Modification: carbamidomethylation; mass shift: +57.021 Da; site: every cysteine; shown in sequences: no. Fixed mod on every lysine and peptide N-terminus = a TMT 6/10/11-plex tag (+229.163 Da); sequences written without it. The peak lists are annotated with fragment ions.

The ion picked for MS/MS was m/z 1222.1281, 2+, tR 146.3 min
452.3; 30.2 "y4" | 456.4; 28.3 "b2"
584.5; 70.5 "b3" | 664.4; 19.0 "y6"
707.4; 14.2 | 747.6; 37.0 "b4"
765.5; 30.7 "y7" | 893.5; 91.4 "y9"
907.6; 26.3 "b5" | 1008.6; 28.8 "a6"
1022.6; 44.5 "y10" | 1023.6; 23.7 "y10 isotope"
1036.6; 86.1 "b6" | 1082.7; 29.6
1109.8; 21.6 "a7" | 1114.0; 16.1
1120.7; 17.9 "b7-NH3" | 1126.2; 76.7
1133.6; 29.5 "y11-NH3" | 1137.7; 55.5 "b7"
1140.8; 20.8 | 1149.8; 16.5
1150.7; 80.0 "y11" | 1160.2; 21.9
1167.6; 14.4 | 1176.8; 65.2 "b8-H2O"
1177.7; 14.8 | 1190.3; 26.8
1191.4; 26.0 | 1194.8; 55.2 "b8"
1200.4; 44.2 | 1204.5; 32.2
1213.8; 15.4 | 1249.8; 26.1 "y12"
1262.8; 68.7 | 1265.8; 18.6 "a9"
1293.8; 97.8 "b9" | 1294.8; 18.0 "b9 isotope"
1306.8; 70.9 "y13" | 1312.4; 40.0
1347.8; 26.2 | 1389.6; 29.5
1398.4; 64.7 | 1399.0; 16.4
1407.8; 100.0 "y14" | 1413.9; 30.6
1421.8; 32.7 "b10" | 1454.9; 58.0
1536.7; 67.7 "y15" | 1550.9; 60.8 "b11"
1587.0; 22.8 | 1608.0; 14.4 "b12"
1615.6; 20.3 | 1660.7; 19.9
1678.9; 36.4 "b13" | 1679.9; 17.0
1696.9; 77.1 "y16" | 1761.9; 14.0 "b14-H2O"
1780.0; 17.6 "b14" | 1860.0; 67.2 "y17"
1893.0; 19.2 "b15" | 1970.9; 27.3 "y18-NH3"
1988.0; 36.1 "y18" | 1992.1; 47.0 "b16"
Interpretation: LLQYCETGVQEGATLVYGGR, 0.99
Modifications: only the fixed ones
Molecular formula: C104[13C]4H172N27[15N]O34S
Mass error: +0.0 ppm
From protein: Mitochondrial 10-formyltetrahydrofolate dehydrogenase (Aldh1l2, Q8K009)
Location: 779-798

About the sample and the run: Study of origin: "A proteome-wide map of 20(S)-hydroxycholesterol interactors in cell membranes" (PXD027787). organism=Mus musculus. Recorded for this sample: strain: NIH3T3; material: cell lysate; extract: biotinylated 20(S)-hydroxycholesterol probe pulldown; method: TMT10plex labelling, real-time search. The peptides come from proteins digested with trypsin. Method used for fragmentation: CID. Fragment masses are of low resolution, good to about 0.5 m/z.